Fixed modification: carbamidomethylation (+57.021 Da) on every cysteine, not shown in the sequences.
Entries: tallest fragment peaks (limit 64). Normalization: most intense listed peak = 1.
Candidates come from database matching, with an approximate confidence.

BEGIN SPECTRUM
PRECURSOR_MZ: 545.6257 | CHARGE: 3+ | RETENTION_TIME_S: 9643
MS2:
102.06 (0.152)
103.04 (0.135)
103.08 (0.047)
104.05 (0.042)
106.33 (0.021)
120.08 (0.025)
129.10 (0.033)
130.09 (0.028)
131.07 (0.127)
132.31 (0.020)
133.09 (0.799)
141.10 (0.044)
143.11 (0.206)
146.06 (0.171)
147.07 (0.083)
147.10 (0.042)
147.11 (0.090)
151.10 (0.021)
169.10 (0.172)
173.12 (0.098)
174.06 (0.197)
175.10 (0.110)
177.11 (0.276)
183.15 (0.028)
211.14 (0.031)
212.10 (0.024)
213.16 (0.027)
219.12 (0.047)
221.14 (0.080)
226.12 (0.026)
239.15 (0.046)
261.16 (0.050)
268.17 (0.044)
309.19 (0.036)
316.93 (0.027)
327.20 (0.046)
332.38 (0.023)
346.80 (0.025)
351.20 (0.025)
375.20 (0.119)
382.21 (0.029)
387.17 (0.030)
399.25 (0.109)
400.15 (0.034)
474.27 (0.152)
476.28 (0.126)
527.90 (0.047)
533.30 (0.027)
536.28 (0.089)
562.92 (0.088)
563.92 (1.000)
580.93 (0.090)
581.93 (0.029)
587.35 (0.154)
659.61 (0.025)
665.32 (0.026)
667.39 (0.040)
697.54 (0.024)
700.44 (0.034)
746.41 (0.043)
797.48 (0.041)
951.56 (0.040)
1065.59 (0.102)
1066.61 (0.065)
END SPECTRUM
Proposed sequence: (ac)-MEPAVGGPGPLIVNNK, probability 99%
Modifications: acetylation on the N-terminus
Formula: C72H119N19O22S
Calculated mass: 1633.8498 Da
Precursor mass error: +3.4 ppm
Matched intensity: 30%
Protein match: Striatin-interacting protein 1 (STRIP1, Q5VSL9)
Protein's organism: Homo sapiens
Residues the ladder does not order: E2-P3, A4-V5, P8-G9
Peak labels: immonium E = 102.06, immonium M = 104.05, y(1)-H2O = 129.10, y(1)-NH3 = 130.09, a(1) = 146.06, y(1) = 147.11, b(1) = 174.06, int. GGP = 212.10, y(2) = 261.16, int. PAV = 268.17, int. IVN = 327.20, y(3) = 375.20, y(7) 2+ = 399.25, b(3) = 400.15, y(4) = 474.27, y(9) 2+ = 476.28, y(11) 2+ = 533.30, y(5) = 587.35, y(6) = 700.44, y(7) = 797.48, y(9) = 951.56, y(11) = 1065.59

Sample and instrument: The sample originates from Homo sapiens. Experimental condition: material: colorectal tissue, microdissected cells (FFPE); clinical group: cancer. The digestion used trypsin. Dissociation method: HCD.